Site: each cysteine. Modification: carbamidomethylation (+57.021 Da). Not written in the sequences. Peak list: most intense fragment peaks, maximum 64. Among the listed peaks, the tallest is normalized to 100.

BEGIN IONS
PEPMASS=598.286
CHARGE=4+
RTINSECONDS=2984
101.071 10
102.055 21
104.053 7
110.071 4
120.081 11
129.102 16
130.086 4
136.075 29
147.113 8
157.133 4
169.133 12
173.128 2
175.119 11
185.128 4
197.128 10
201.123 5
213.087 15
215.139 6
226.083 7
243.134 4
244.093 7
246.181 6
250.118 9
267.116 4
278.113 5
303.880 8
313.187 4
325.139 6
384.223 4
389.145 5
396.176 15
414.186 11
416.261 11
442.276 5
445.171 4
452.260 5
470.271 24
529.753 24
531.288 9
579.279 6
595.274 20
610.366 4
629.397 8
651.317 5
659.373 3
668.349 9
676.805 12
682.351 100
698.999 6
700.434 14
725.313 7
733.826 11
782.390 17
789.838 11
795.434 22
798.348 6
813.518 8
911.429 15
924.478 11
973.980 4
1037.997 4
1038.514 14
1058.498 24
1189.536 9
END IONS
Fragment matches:
mz,ion
101.071,Q immonium
102.055,a1+
104.053,M immonium
110.071,H immonium
120.081,F immonium
136.075,Y immonium
157.133,internal AL-CO
175.119,y1+
185.128,internal AL
213.087,internal PD
215.139,internal IE-CO
226.083,internal EN-H2O
243.134,internal IE
244.093,internal EN
250.118,internal NY-CO
278.113,internal NY
416.261,y3+
442.276,a4+
452.260,b4-H2O+
470.271,b4+
529.753,y8++
531.288,y4+
595.274,y9++
651.317,y5-NH3+
668.349,y5+
676.805,y10++
682.351,b6+
725.313,y11-NH3++
733.826,y11++
782.390,y6+
789.838,y12-NH3++
795.434,b7+
798.348,y12++
911.429,y7+
924.478,b8+
1038.514,b9+
1058.498,y8+
1189.536,y9+
Top candidate: ERALPDIENYMFENHDQLR, probability 0.99
Chemical formula: C103H156N30O34S
Share of listed intensity explained: 74%
Cleavages seen: 13 of 18
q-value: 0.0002
Source protein: Protein unc-45 homolog B (UNC45B, Q8IWX7)
Position in protein: 760-778
Taxon: Homo sapiens
Neutral mass: 2389.115 Da
Order taken from the database: E1-L4, P5-D6, Q17-L18

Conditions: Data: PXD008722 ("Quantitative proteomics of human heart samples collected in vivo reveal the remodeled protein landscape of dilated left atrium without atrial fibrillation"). The sample comes from Homo sapiens. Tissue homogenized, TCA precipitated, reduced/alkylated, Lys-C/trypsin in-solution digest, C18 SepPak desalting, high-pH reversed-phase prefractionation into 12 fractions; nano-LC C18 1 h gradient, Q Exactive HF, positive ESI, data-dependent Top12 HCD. The sample: material: right atrium biopsy; clinical group: mitral valve regurgitation; fraction: 11. enzyme=trypsin. How were the ions fragmented? By HCD.